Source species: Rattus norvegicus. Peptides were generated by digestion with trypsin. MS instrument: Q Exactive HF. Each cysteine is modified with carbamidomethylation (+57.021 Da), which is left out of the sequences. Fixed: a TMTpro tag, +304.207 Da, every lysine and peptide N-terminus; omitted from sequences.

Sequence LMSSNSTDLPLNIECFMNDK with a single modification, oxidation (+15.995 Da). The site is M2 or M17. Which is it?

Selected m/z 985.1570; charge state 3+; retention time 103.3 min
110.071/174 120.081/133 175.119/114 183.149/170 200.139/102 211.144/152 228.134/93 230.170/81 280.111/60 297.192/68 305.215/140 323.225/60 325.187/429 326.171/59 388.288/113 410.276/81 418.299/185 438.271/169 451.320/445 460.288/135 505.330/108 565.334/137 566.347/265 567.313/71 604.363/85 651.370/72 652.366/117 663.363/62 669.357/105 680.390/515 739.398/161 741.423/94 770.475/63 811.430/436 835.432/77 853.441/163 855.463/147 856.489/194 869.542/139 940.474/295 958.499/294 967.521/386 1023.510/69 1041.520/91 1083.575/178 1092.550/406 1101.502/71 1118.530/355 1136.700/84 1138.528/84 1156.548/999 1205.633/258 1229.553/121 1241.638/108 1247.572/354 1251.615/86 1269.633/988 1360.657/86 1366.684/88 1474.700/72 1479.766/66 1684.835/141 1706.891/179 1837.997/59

y4 at 811.430, b8 at 1156.548 and b9 at 1269.633 can be explained by M2 but not by M17. The modification sits at M2, so the peptide is LM(+15.99)SSNSTDLPLNIECFMNDK.

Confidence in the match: very high, 99%
Marked peaks:
- y1 +K, 451.320
- y2 +D, 566.347
- y3 +N, 680.390
- y4 +M, 811.430
- y5 +F, 958.499
- y6 +C, 1118.530
- y7 +E, 1247.572
- y8 +I, 1360.657
- y9 +N, 1474.700
- y11 +PL, 1684.835
- b1 +L, 418.299
- b2 +M(+15.99), 565.334
- b3 +S, 652.366
- b4 +S, 739.398
- b5 +N, 853.441
- b6 +S, 940.474
- b7 +T, 1041.520
- b8 +D, 1156.548
- b9 +L, 1269.633
- b10 +P, 1366.684
- b11 +L, 1479.766
- b13 +NI, 1706.891
- y3-NH3, 663.363
- y6-NH3, 1101.502
- y7-H2O, 1229.553
- b5-H2O, 835.432
- b7-H2O, 1023.510
- b8-CH4SO, 1092.550
- b8-H2O, 1138.528
- b9-CH4SO, 1205.633
- b9-H2O, 1251.615
- a9, 1241.638
- int(LP-CO), 183.149
- int(LN-CO), 200.139
- int(LP), 211.144
- int(LN), 228.134
- int(PLN), 325.187
- int(DLP), 326.171
- int(LPLN), 438.271
- int(PLNIE), 567.313
- imm. F, 120.081
- whole tag, 305.215